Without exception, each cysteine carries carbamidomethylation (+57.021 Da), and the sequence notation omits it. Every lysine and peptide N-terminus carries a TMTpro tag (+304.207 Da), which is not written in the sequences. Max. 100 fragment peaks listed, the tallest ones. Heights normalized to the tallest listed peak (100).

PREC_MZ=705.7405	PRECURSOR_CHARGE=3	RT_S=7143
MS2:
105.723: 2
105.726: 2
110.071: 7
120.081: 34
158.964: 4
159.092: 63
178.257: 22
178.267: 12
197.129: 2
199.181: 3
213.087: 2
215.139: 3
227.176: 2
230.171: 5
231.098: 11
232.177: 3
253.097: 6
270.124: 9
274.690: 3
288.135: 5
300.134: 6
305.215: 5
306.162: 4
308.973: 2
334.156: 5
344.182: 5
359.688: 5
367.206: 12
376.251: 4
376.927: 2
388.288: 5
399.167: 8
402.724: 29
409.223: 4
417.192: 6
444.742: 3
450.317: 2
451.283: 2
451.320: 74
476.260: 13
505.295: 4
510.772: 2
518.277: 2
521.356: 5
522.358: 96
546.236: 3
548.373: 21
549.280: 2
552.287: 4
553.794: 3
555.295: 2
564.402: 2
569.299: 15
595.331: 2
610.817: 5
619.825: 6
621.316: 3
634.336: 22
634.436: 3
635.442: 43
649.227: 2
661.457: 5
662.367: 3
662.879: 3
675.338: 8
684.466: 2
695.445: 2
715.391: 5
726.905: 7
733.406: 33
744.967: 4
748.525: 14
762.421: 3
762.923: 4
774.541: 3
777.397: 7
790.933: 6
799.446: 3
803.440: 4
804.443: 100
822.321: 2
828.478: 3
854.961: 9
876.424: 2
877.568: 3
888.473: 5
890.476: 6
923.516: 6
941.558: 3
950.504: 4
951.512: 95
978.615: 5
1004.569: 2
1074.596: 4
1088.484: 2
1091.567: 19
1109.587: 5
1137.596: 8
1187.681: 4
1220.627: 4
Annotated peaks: 451.32 is y_1, 522.36 is y_2, 635.44 is y_3, 748.53 is y_4, 877.57 is y_5, 978.62 is y_6, 376.25 is b_1, 505.30 is b_2, 634.34 is b_3, 733.41 is b_4, 804.44 is b_5, 951.51 is b_6, 1137.60 is b_7, 715.39 is b_4-H2O, 1220.63 is b_8-H2O, 923.52 is a_6, 199.18 is LL-CO internal, 213.09 is TE-H2O internal, 227.18 is LL internal, 231.10 is TE internal, 270.12 is WT-H2O internal, 288.14 is WT internal, 306.16 is FW-CO internal, 334.16 is FW internal, 344.18 is TEL internal, 120.08 is F immonium, 159.09 is W immonium, 305.22 is intact tag
Putative peptide: AEEVAFWTELLAK [99%]
Chemical formula: C87[13C]14H157N17[15N]4O27; Theoretical neutral mass: 2114.1909 Da; Error: +4.1 ppm; Matched intensity: 63%; Bonds covered: 12 of 12; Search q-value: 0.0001; Residues whose order the peaks leave open: none

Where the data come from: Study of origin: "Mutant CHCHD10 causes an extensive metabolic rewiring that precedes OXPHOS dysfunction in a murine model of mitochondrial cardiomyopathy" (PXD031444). Sample from Mus musculus. The sample: material: heart. The digestion used trypsin. Instrument: Orbitrap Fusion Lumos; fragmentation: HCD.